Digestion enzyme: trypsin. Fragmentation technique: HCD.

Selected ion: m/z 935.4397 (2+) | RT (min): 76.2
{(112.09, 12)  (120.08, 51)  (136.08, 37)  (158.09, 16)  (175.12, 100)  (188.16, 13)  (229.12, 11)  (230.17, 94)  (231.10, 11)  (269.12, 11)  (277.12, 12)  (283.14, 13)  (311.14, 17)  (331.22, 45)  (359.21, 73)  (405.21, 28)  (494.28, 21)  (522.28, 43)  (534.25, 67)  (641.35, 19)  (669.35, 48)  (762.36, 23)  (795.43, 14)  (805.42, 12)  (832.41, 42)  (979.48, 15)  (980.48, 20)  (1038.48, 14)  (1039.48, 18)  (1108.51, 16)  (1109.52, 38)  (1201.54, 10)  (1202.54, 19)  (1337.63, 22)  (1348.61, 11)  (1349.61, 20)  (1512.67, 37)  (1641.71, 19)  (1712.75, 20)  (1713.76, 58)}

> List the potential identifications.
[TMT6plex]-EYFYFELDETER 0.99

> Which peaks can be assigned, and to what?
m/z 112.09: immonium R-NH3
m/z 120.08: immonium F
m/z 136.08: immonium Y
m/z 158.09: y1-NH3
m/z 175.12: y1
m/z 229.12: int(LD)
m/z 230.17: whole tag
m/z 231.10: int(ET)
m/z 277.12: int(FE)
m/z 283.14: int(YF-CO)
m/z 311.14: int(YF)
m/z 331.22: a1
m/z 359.21: b1
m/z 405.21: y3
m/z 494.28: a2
m/z 522.28: b2
m/z 534.25: y4
m/z 641.35: a3
m/z 669.35: b3
m/z 762.36: y6
m/z 832.41: b4
m/z 979.48: b5
m/z 1038.48: y8
m/z 1108.51: b6
m/z 1201.54: y9
m/z 1348.61: y10

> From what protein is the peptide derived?
Serine/threonine-protein phosphatase 1 regulatory subunit 10 (PPP1R10, Q96QC0), residues 409 to 420.

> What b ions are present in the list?
b1, b2, b3, b4, b5 and b6.

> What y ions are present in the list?
y1, y3, y4, y6, y8, y9 and y10.

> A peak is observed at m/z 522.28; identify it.
m/z 522.28 = b2; the first 2 residues (EY), charge 1+.